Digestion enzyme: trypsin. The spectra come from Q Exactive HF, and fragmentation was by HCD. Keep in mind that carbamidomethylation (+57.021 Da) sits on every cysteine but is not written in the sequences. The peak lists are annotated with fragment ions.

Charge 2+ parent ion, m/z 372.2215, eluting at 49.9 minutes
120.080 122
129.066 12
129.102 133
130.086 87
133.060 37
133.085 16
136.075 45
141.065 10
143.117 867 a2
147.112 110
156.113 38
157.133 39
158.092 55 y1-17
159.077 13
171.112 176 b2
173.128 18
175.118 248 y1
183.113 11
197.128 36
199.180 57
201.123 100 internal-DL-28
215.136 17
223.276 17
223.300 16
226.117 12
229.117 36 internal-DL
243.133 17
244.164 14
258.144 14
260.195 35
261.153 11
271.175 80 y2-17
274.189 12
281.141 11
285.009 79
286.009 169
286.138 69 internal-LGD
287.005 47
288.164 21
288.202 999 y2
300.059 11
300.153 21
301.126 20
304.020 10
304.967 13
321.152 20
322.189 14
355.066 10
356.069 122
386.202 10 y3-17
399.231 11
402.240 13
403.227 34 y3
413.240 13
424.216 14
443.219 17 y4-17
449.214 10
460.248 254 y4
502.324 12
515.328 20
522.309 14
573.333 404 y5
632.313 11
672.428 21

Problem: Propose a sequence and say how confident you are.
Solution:
1) GILGDLR 0.98

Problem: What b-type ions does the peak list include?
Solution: b2.

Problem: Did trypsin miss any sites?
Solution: None were missed.

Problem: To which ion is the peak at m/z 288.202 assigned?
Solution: The signal at m/z 288.202 corresponds to y2, namely the last 2 residues (LR), charge 1+.